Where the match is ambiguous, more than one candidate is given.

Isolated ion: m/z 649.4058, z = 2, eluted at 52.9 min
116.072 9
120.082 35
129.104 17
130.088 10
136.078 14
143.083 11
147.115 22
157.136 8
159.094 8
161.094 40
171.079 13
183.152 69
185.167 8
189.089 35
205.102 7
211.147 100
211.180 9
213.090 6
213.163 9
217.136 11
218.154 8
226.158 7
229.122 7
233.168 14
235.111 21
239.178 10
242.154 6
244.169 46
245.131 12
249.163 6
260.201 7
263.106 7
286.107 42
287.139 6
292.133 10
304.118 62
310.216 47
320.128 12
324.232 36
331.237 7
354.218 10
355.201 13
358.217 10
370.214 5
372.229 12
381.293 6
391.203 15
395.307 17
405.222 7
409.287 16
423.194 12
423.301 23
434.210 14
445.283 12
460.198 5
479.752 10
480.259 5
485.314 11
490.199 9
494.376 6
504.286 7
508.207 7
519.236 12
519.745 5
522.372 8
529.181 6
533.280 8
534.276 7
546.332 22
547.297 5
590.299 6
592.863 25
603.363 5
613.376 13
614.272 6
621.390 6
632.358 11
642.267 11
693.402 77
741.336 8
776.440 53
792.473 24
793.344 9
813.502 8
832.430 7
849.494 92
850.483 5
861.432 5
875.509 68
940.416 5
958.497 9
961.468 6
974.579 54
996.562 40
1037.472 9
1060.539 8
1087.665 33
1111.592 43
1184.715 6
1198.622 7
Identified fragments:
  147.115 y1+ +K
  244.169 y2+ +P
  372.229 y3+ +Q
  485.314 y4+ +I
  613.376 y5+ +Q
  776.440 y6+ +Y
  875.509 y7+ +V
  974.579 y8+ +V
  1087.665 y9+ +L
  1184.715 y10+ +P
  592.863 y10++
  211.147 b2+ +LP
  324.232 b3+ +L
  423.301 b4+ +V
  522.372 b5+ +V
  813.502 b7+ +YQ
  129.104 y1-H2O+
  130.088 y1-NH3+
  226.158 y2-H2O+
  354.218 y3-H2O+
  355.201 y3-NH3+
  183.152 a2+
  395.307 a4+
  494.376 a5+
  310.216 PLV internal
  370.214 QIQ internal
  391.203 VYQ internal
  409.287 PLVV internal
  504.286 VYQI internal
  533.280 YQIQ internal
  136.078 immonium Y
Best hit: LPLVVYQIQPK
Assignment confidence: 99%
Modified residues: none | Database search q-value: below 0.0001 | Precursor neutral mass: 1296.797 Da | Order not fixed by the main ion series: none
Likely interfering peptide: TSDFGVFTNAIK [z=2] - b2+ 189.089, y2+ 260.201, b3+ 304.118, y3+ 331.237, y4+ 445.283, b5+ 508.207, y5+ 546.332, y6+ 693.402, y7+ 792.473, y8+ 849.494, y9+ 996.562, y10+ 1111.592, y11+ 1198.622

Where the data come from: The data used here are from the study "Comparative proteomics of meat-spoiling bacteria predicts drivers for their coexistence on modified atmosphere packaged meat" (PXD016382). Sample details: material: bacterial cells; medium: meat simulation medium; time: exponential growth phase. Proteins were subjected to digestion with trypsin. Instrument used: Q Exactive HF-X. Fragmentation used: HCD.